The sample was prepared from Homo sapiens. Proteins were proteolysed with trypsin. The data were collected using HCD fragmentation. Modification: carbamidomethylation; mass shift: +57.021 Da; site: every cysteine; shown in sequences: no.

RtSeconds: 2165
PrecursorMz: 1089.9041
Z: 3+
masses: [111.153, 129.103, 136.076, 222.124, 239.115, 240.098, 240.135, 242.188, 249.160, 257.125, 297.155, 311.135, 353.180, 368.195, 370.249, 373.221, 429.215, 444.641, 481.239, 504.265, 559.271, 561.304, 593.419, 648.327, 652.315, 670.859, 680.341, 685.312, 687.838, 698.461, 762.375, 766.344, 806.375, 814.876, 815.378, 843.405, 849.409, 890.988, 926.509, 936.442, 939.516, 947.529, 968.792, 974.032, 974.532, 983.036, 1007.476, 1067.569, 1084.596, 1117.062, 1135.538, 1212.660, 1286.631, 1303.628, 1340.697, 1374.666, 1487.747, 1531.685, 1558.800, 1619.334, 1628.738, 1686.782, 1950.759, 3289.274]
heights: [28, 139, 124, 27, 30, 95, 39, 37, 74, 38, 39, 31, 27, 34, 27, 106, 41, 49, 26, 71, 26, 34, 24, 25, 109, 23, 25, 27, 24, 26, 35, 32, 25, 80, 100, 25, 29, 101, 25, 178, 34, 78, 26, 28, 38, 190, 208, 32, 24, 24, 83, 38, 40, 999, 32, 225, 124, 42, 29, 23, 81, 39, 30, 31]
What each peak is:
373.22,y3 +PTR
561.30,y5 +ST
648.33,y6 +S
762.38,y7 +N
849.41,y8 +S
936.44,y9 +S
1007.48,y10 +A
1135.54,y11 +Q
1303.63,y13 +PA
652.32,y13²⁺
1374.67,y14 +A
687.84,y14²⁺
1487.75,y15 +L
1558.80,y16 +A
242.19,b2 +LK
370.25,b3 +Q
698.46,b6 +KIS
1084.60,b9 +EEQ
1212.66,b10 +Q
670.86,b11²⁺ +Q
890.99,b15²⁺
947.53,b16²⁺ +L
983.04,b17²⁺ +A
559.27,y11-H2O²⁺
593.42,b5-H2O
939.52,b8-NH3
1067.57,b9-NH3
974.03,b17-H2O²⁺
974.53,b17-NH3²⁺
240.14,int(APA)
257.13,int(QQ)
297.16,int(PAQ)
368.20,int(APAQ)
Candidate: LKQKISEEQQQLQQALAPAQASSNSSTPTR
Probability: 98%
PTMs: none; Formula: C136H231N43O50; Error: +1.5 ppm; Intensity explained: 68%; Bonds covered: 18 of 29; Protein: Golgin subfamily A member 4 (GOLGA4, Q13439); Taxon: Homo sapiens; Neutral mass: 3266.690 Da; Stretches of unproven order: L1-K2, K4-S6, E7-Q9, L12-Q14, P18-A19, S26-T27, P28-R30